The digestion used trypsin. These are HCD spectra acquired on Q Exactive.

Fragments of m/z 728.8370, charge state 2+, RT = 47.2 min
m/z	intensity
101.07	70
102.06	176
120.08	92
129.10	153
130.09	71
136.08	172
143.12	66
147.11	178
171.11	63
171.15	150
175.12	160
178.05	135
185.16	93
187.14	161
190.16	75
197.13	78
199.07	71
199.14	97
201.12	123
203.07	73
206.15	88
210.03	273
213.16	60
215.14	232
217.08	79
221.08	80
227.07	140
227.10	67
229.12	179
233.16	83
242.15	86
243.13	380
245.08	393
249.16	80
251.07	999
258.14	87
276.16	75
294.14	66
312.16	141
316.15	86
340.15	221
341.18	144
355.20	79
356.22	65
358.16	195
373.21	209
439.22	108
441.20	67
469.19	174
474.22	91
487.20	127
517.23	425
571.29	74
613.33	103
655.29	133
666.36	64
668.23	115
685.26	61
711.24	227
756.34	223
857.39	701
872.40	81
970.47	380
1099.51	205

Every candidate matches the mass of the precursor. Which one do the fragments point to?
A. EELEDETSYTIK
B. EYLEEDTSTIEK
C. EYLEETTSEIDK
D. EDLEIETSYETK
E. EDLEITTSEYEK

Select E (EDLEITTSEYEK). Match counts for b and y ions: 1 for A, 2 for B, 1 for C, 7 for D and 11 for E.

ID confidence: very high
Fragment assignments: 857.39 y7, 245.08 b2, 970.47 y8, 756.34 y6, 340.15 b3-H2O, 1099.51 y9, 358.16 b3, 147.11 y1, 102.06 a1, 469.19 b4-H2O, 136.08 imm(Y), 129.10 y1-H2O, 227.07 b2-H2O, 655.29 y5, 487.20 b4, 439.22 y3, 258.14 y2-H2O, 217.08 a2, 276.16 y2, 130.09 y1-NH3, 356.22 int LEI